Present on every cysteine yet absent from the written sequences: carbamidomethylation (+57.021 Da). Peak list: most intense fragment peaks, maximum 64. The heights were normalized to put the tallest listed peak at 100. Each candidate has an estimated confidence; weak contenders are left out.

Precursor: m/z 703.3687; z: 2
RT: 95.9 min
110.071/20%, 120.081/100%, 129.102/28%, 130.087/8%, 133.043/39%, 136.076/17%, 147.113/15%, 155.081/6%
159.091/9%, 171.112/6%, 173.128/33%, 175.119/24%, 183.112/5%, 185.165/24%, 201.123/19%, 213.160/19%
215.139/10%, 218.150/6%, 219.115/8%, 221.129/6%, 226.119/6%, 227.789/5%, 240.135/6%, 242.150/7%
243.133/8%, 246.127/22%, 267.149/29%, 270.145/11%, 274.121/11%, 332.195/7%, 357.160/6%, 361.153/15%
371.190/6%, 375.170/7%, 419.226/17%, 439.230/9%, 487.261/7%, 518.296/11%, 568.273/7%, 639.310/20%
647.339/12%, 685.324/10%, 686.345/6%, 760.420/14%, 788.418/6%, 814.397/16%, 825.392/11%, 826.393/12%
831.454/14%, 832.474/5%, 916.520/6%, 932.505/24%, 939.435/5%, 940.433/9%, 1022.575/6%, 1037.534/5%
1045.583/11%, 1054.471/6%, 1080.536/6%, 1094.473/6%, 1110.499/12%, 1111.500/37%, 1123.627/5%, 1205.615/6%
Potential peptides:
* SLCLTALEVSNAK (99%)
Mods: only the fixed ones | Chemical formula: C59H104N16O21S | Error: -3.9 ppm | Explained intensity: 34% | Bonds covered: 11 of 12 | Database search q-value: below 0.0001 | Protein match: Anaphase-promoting complex subunit 1 (Anapc1, P53995) | Protein positions: 727-739 | Taxon: Mus musculus
Peak annotations: 147.11 = y(1), 218.15 = y(2), 332.20 = y(3), 419.23 = y(4), 518.30 = y(5), 647.34 = y(6), 760.42 = y(7), 831.45 = y(8), 932.51 = y(9), 1045.58 = y(10), 1205.62 = y(11), 201.12 = b(2), 361.15 = b(3), 129.10 = y(1)-H2O, 130.09 = y(1)-NH3, 183.11 = b(2)-H2O, 173.13 = a(2), 357.16 = int. CLT-H2O, 375.17 = int. CLT, 133.04 = C(cam) immonium

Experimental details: The sample was obtained from Mus musculus. The digestion used trypsin. Fragment spectra were generated by HCD and measured on Orbitrap Exploris 480.